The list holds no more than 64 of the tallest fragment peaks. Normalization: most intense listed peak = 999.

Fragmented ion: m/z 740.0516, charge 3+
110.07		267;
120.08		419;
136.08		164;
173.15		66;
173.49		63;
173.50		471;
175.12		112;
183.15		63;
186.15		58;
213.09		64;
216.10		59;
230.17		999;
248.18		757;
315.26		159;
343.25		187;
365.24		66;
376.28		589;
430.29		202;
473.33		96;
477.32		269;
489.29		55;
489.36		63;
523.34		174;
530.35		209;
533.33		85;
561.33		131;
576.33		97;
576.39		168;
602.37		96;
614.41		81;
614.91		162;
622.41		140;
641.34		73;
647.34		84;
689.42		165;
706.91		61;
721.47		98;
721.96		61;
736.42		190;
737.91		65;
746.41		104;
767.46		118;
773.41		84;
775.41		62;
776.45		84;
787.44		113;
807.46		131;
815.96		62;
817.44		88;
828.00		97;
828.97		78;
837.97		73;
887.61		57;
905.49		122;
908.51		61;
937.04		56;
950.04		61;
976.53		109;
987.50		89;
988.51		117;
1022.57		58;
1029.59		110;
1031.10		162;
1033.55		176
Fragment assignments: 376.28 [y1 +K(tmt)] | 523.34 [y2 +F] | 622.41 [y3 +V] | 721.47 [y4 +V] | 430.29 [b2 +(tmt)-TV] | 647.34 [b4 +GC(cam)] | 746.41 [b5 +V] | 817.44 [b6 +A] | 120.08 [immonium F] | 136.08 [immonium Y] | 230.17 [whole tag]
Interpretation: (tmt)-TVGC(cam)VAGDEESYVVFK(tmt) (prob. 0.99)
Modified residues: a TMT 6/10/11-plex tag on the N-terminus, carbamidomethylation on C4 and a TMT 6/10/11-plex tag on K16
Formula: C93[13C]8H158N20[15N]2O31S
Calculated mass: 2217.1393 Da
Error: -2.9 ppm
Cleavages seen: 8 of 15

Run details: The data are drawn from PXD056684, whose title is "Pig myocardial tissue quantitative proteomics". The sample was prepared from Sus scrofa domesticus. Conditions of this sample: strain: Large White; material: myocardial tissue. The protein sample was treated with trypsin for digestion. Fragmentation by HCD; spectra measured on Orbitrap Fusion.